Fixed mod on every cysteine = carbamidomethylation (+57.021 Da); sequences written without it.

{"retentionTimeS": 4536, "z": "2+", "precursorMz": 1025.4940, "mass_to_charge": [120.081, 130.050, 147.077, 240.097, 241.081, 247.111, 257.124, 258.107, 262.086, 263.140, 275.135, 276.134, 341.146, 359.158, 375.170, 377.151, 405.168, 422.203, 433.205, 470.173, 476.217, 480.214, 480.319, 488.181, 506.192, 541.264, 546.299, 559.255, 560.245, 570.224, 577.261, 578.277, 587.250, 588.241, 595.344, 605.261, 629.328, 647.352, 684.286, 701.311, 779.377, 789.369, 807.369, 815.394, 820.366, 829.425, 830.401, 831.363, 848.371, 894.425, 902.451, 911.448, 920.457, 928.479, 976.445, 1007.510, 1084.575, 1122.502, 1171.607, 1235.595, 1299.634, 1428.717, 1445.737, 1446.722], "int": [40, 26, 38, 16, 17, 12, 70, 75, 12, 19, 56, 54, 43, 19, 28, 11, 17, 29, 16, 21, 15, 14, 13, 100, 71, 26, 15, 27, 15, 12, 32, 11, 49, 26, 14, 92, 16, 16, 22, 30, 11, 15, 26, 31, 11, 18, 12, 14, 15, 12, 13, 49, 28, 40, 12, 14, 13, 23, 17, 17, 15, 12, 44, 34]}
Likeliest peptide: ETQM(+15.99)VPIIGVDNSDLFQQ 99%
Modified residues: oxidation on M4
Molecular formula: C88H140N22O32S
Monoisotopic mass: 2048.9725 Da
Error: +0.5 ppm
Share of listed intensity explained: 66%
Backbone bonds with an ion: 9 of 17
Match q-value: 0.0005
Protein match: DNA, SC102 (AO090102000599, Q2U9Z9)
Residues whose order the peaks leave open: E1-Q3, P6-I7, G9-V10, D11-L15
Annotated peaks:
imm F	120.08
y1-NH3	130.05
y1	147.08
int. M(+15.99)V	247.11
y2-H2O	257.12
y2-NH3	258.11
y2	275.14
int. FQ	276.13
b3-H2O	341.15
b3	359.16
int. QM(+15.99)V	375.17
int. TQM(+15.99)	377.15
y3	422.20
int. TQM(+15.99)V	476.22
int. PIIGV	480.32
b4-H2O	488.18
b4	506.19
b5-CH4SO	541.26
b5-H2O	587.25
b5-NH3	588.24
int. PIIGVD	595.34
b5	605.26
b7	815.39
b8-NH3	911.45
b8	928.48
b10	1084.58
y10	1122.50
y11	1235.60
y13-NH3	1428.72
y13	1445.74

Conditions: Species listed for the study: Lathyrus oleraceus and Aspergillus oryzae RIB40. The study asks how spore inoculum size affects solid-state fermentation of whole yellow pea by Aspergillus oryzae, grown for 7 days. Aqueous extracts of colonized peas from different inoculum sizes were compared by secretome proteomics, alongside enzyme assays, colonization, biomass loss and sporulation. Sample conditions: material: aqueous extract of colonized pea; time: 7 days; medium: whole yellow pea (solid-state fermentation). Proteins were cut into peptides with trypsin. Acquisition instrument: Orbitrap Exploris 480.